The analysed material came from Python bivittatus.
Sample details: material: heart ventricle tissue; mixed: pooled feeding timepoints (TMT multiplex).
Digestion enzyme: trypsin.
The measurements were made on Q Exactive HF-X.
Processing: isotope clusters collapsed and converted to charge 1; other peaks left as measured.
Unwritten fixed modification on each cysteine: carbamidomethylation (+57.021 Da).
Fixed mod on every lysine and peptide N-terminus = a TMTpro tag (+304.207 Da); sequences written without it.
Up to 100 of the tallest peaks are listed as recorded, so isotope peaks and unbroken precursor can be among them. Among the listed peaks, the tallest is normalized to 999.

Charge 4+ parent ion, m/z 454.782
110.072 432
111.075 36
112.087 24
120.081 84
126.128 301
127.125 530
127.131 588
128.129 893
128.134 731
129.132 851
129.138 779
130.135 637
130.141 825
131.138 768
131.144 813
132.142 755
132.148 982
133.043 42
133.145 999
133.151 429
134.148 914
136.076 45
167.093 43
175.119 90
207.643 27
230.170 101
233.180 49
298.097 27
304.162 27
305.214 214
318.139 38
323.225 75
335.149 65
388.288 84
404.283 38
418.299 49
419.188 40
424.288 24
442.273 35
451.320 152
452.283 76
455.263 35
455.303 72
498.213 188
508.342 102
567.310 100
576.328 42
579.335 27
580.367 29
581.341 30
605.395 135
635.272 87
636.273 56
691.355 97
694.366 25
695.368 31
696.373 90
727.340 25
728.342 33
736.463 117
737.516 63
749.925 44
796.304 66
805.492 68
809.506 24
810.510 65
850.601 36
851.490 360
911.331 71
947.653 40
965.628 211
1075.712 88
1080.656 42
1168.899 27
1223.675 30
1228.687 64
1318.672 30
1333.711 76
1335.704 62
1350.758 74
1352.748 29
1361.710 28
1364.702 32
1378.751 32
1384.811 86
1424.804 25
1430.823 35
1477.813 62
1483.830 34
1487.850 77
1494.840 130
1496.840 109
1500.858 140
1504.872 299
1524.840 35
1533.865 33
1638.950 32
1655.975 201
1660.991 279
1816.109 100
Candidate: LKDDREK
Conf.: 90%
Calculated monoisotopic mass: 1815.1036 Da
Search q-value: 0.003
Taxon: Python bivittatus
Observed mass: 1815.099 Da
Residues whose order the peaks leave open: none
Fragment assignments: {"112.09": "imm(R-NH3)", "126.13": "reporter ion", "127.13": "reporter ion", "127.13": "reporter ion", "128.13": "reporter ion", "128.13": "reporter ion", "129.13": "reporter ion", "129.14": "reporter ion", "130.14": "reporter ion", "130.14": "reporter ion", "131.14": "reporter ion", "131.14": "reporter ion", "132.14": "reporter ion", "132.15": "reporter ion", "133.15": "reporter ion", "133.15": "reporter ion", "134.15": "reporter ion", "305.21": "intact tag", "418.30": "b1", "451.32": "y1", "580.37": "y2", "736.46": "y3", "850.60": "b2", "851.49": "y4", "965.63": "b3", "1080.66": "b4", "1816.11": "parent"}